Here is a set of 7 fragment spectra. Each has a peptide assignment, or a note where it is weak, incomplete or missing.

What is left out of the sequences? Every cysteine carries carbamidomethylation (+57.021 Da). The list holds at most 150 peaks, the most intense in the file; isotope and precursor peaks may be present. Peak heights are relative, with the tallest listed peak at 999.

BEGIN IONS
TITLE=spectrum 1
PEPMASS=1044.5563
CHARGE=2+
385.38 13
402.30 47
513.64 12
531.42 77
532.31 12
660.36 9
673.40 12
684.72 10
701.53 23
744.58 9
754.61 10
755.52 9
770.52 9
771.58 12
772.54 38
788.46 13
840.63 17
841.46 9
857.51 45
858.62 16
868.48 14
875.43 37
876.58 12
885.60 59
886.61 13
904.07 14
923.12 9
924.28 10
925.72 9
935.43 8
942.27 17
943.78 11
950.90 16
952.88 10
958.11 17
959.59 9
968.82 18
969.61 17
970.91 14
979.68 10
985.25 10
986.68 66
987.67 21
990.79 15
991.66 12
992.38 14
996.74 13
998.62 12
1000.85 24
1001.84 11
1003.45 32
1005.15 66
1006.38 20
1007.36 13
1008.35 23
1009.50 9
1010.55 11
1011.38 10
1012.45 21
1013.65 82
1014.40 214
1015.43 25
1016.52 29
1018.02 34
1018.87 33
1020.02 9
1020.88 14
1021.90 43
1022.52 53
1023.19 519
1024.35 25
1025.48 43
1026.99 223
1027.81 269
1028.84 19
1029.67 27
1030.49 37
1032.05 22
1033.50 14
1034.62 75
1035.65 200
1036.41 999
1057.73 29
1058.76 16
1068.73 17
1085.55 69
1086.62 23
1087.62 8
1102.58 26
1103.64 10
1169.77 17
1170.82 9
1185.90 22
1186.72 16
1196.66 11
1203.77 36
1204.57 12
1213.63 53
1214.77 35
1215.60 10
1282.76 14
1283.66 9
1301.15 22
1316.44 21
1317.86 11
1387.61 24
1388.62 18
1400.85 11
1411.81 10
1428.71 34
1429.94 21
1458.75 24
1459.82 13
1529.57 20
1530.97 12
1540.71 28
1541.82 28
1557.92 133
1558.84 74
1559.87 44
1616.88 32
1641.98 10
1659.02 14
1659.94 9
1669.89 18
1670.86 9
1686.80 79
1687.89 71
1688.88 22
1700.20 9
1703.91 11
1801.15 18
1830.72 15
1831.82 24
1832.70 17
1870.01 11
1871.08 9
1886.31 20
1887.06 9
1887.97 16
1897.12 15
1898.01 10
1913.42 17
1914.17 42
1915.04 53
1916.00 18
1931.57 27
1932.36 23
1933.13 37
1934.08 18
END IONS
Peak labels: 402.30: y3, 531.42: y4, 875.43: y7, 1003.45: y8, 1102.58: y9, 1203.77: y10, 1458.75: y13, 1616.88: y15, 701.53: b7, 772.54: b8, 885.60: b9, 986.68: b10, 1213.63: b12, 1428.71: b14, 1557.92: b15, 1686.80: b16, 1540.71: b15-NH3, 1057.73: a11, 1035.65: parent-H2O^2, 532.31: y4 iso1, 876.58: y7 iso1, 886.61: b9 iso1, 987.67: b10 iso1, 1103.64: y9 iso1, 1204.57: y10 iso1, 1214.77: b12 iso1, 1459.82: y13 iso1, 1558.84: b15 iso1, 1687.89: b16 iso1
Top candidate: RTLTGTAALTVQSQEENLR 0.99
Monoisotopic mass: 2087.0971 Da
Neutral mass: 2087.098 Da
Order not shown by the fragments: R1-T4, G5-T6, S13-Q14, N17-R19

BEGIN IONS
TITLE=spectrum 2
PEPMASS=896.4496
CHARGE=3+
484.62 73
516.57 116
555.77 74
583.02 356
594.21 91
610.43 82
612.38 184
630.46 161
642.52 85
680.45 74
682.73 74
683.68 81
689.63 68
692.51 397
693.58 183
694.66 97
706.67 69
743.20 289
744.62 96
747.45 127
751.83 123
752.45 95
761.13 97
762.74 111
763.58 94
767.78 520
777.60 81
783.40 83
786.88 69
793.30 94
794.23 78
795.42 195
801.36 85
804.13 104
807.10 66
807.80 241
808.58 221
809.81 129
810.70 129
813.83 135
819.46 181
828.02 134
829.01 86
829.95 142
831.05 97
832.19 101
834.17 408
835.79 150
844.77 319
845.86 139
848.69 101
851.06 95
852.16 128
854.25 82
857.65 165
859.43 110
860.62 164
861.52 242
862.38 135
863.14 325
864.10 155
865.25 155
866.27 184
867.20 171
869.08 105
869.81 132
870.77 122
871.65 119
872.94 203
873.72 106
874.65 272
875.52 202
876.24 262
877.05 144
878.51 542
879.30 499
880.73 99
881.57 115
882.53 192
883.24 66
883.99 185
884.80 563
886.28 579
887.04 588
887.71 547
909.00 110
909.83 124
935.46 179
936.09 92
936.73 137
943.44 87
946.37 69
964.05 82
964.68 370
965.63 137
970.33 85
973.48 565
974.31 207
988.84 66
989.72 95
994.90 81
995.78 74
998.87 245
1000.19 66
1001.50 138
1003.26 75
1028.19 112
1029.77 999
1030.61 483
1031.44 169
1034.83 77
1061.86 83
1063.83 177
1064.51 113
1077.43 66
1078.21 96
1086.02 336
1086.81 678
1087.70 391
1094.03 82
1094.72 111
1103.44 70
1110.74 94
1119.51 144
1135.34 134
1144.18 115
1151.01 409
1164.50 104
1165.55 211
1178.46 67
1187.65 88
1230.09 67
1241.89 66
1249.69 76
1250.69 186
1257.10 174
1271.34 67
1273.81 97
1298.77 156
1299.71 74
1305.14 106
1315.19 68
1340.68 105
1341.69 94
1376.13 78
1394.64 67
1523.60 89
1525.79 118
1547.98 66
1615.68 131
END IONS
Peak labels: 692.51: y6, 935.46: y8, 1164.50: y11, 682.73: y13^2, 844.77: y15^2, 909.00: y16^2, 1029.77: y18^2, 1086.02: y19^2, 834.17: y22^3, 863.14: y23^3, 630.46: b6, 1394.64: b12, 1523.60: b13, 1151.01: b21^2, 1257.10: b23^2, 612.38: b6-H2O, 762.74: b13^2 or y14^2, 693.58: y6 iso1
Top candidate: TSAEKLLQEYCAETGAKDGTFLVR 0.99
Monoisotopic mass: 2686.3272 Da
Neutral mass: 2686.327 Da
Order not shown by the fragments: A3-K5, L7-Q8, Y10-C11, T14-A16, K17-D18, G19-F21, L22-V23

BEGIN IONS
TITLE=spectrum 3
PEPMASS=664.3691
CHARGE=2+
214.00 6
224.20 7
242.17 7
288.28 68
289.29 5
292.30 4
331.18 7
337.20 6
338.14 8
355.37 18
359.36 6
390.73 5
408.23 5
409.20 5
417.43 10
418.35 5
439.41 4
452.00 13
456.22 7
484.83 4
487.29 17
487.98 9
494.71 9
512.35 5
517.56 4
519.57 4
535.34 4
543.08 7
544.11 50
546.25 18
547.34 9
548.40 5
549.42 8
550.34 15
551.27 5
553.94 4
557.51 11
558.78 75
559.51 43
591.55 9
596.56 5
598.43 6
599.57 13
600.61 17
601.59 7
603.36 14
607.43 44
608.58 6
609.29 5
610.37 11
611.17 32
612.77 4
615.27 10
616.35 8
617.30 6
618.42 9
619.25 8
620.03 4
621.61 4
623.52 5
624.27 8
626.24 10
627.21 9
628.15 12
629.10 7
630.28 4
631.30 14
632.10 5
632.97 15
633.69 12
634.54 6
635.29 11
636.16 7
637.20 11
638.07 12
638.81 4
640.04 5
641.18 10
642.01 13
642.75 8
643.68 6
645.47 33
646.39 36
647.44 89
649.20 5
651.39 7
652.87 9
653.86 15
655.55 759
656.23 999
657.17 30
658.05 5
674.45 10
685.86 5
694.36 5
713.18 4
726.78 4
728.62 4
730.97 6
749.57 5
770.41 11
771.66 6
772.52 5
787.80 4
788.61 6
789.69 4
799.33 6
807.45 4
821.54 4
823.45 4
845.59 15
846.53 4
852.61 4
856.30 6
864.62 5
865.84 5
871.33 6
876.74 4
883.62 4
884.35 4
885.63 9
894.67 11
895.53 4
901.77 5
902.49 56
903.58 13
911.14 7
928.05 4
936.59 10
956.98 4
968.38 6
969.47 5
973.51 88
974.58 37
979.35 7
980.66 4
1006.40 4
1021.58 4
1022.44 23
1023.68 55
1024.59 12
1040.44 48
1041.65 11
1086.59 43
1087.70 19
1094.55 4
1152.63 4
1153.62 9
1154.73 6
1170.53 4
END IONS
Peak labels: 288.28: y2, 902.49: y8, 973.51: y9, 1086.59: y10, 1040.44: b10, 1022.44: b10-H2O, 655.55: parent-H2O^2, 656.23: parent-NH3^2, 903.58: y8 iso1, 974.58: y9 iso1, 1087.70: y10 iso1
Top candidate: QLIAGGNKEELR 0.99
Monoisotopic mass: 1326.7256 Da
Neutral mass: 1326.724 Da
Order not shown by the fragments: Q1-L2, G5-E10, L11-R12

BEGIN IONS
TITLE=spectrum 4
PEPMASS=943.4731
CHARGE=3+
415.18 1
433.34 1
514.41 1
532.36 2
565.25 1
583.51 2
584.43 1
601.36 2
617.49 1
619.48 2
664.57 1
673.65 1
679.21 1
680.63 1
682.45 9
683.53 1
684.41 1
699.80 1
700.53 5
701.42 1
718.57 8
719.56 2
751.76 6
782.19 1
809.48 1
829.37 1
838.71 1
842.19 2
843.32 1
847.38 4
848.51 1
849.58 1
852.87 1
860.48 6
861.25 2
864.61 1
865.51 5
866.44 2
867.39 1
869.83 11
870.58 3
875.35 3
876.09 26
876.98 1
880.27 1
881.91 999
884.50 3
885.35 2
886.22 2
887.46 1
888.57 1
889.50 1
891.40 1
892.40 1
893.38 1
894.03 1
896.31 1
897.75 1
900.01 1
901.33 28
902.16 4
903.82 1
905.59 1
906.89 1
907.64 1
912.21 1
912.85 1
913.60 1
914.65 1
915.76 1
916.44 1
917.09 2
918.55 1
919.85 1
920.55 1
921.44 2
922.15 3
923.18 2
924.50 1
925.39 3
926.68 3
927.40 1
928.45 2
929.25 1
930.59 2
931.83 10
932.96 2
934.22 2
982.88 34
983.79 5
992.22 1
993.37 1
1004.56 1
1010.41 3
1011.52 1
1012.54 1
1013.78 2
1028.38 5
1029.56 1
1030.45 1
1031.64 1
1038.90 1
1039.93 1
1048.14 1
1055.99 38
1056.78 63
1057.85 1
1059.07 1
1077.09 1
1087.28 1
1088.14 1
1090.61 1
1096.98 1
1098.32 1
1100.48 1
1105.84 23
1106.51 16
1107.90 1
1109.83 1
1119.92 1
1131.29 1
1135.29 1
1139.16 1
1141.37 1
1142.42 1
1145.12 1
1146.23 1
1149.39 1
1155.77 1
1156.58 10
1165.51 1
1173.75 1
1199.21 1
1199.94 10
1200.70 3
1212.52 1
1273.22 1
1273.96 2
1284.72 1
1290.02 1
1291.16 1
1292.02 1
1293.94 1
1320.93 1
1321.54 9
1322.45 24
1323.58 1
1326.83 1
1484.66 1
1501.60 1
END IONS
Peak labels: 901.33: y18^2, 982.88: y19^2, 1055.99: y20^2, 1105.84: y21^2, 881.91: y25^3
Top candidate: SVPM[Oxidation]STVFYPSDGVATEKAVELAANTK 0.60
Neutral mass: 2827.397 Da

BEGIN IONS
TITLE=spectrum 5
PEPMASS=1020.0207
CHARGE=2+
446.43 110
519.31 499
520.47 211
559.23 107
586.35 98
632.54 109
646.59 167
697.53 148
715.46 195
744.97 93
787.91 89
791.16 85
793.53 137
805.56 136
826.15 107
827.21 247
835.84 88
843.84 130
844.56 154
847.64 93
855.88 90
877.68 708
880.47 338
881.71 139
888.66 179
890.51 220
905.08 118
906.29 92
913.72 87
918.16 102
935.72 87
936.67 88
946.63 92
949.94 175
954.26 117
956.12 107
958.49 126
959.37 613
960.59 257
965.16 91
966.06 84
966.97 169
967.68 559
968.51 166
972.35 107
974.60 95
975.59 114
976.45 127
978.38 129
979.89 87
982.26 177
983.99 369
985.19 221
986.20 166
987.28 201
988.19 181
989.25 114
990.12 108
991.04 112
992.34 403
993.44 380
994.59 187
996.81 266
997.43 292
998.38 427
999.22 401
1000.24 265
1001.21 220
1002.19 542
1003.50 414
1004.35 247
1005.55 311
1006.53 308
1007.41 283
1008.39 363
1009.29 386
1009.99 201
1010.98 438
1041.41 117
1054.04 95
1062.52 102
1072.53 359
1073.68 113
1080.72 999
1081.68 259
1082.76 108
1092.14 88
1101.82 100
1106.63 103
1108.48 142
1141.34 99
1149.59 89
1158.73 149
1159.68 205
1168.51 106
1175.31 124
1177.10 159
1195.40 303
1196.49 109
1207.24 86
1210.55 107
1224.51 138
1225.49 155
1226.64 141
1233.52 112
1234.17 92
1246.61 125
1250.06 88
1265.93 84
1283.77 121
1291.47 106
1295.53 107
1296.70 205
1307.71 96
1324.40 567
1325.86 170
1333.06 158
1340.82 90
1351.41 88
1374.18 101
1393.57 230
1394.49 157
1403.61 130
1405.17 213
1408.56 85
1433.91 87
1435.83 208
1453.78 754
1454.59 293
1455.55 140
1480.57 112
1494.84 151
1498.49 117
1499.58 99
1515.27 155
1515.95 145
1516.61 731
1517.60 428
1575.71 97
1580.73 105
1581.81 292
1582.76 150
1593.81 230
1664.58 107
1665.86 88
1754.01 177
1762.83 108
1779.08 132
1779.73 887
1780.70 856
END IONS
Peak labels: 446.43: y4, 559.23: y5, 793.53: y7, 880.47: y8, 967.68: y9, 1080.72: y10, 1195.40: y11, 1324.40: y12, 1453.78: y13, 1581.81: y14, 1754.01: y16, 877.68: y16^2, 586.35: b5, 715.46: b6, 844.56: b7, 959.37: b8, 1072.53: b9, 1159.68: b10, 1246.61: b11, 1393.57: b12, 1480.57: b13, 1593.81: b14, 1779.73: b16, 1575.71: b14-H2O, 1762.83: b16-NH3, 1010.98: parent-H2O^2, 968.51: y9 iso1, 1073.68: b9 iso1, 1081.68: y10 iso1, 1196.49: y11 iso1, 1394.49: b12 iso1, 1454.59: y13 iso1, 1582.76: y14 iso1, 1780.70: b16 iso1
Top candidate: WVTAKEEDLSSFSIADLK 0.99
Monoisotopic mass: 2038.0259 Da
Neutral mass: 2038.027 Da
Order not shown by the fragments: W1-V2, T3-A4, A15-D16, L17-K18

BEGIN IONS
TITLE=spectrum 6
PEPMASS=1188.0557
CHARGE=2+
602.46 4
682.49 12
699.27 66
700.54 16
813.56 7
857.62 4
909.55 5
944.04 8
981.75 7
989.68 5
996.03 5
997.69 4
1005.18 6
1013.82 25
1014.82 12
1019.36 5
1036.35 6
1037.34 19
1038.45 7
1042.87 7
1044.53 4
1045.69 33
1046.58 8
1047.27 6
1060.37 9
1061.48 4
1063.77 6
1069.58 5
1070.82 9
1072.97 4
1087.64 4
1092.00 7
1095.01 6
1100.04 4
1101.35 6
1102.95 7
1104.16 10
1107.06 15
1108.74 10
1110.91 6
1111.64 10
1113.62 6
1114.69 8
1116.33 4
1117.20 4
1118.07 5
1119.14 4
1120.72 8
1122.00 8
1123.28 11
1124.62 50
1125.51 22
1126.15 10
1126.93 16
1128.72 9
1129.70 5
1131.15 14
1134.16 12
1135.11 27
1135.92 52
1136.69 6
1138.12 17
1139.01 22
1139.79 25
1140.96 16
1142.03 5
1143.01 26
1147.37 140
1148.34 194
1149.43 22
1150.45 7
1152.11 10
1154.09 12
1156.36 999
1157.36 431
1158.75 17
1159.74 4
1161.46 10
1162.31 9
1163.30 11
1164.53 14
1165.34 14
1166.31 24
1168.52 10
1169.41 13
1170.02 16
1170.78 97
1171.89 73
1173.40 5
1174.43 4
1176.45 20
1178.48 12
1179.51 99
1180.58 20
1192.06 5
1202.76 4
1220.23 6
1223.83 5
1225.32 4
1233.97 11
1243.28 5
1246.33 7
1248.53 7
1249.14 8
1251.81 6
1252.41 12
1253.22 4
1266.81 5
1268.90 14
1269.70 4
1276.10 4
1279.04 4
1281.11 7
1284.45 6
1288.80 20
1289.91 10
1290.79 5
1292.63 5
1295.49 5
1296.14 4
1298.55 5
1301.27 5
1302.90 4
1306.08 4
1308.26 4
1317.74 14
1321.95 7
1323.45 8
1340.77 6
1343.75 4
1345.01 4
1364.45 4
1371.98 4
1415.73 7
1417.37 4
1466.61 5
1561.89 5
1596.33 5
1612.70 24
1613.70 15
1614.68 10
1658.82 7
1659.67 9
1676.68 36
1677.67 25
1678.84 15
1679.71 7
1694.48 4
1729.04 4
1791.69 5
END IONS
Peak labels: 1124.62: y9, 1045.69: y18^2, 699.27: b7, 1125.51: y9 iso1
Top candidate: GVEAARDNM[Oxidation]FSGSKINYTENR 0.90
Monoisotopic mass: 2374.0972 Da
Neutral mass: 2374.097 Da
Order not shown by the fragments: G1-E3, A4-D7, N8-G12, S13-R21

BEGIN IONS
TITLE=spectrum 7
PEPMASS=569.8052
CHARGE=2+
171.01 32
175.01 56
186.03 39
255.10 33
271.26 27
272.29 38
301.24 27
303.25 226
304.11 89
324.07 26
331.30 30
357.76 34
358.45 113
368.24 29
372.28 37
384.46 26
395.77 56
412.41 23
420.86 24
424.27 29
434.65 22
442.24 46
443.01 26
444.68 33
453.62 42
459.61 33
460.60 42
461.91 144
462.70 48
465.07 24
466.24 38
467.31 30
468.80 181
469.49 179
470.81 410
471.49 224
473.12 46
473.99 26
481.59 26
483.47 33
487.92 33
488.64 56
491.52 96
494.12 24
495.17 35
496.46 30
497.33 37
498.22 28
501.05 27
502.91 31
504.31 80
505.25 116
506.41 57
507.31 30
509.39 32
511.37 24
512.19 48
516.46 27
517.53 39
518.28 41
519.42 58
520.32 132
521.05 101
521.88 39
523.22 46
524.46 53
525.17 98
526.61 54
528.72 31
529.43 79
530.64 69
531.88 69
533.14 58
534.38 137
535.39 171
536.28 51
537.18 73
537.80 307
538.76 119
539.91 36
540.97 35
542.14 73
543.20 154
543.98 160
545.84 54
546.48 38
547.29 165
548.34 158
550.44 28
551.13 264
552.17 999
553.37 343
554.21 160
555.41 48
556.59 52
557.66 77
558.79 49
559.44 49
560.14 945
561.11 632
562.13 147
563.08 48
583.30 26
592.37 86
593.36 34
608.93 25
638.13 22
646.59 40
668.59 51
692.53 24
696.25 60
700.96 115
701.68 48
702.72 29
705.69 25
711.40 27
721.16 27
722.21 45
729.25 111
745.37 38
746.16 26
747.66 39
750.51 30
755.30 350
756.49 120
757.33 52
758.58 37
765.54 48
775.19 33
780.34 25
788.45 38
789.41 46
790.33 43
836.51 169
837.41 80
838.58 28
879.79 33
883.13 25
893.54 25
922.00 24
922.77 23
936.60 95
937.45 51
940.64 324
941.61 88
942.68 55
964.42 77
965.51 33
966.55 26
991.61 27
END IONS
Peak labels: 303.25: y2, 592.37: y4, 755.30: y5, 940.64: y7, 470.81: y7^2, 520.32: y8^2, 547.29: b5, 836.51: b7, 964.42: b8, 593.36: y4 iso1, 756.49: y5 iso1, 837.41: b7 iso1, 941.61: y7 iso1, 965.51: b8 iso1
Top candidate: VVGKYCEKR 0.99
Monoisotopic mass: 1137.5965 Da
Neutral mass: 1137.596 Da
Order not shown by the fragments: G3-K4, C6-E7

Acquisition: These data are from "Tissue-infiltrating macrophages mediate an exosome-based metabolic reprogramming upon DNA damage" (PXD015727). The biological material was derived from Mus musculus. Protein cleavage by trypsin. Acquired on LTQ Orbitrap. Expect fragment mass errors of up to 0.5 m/z.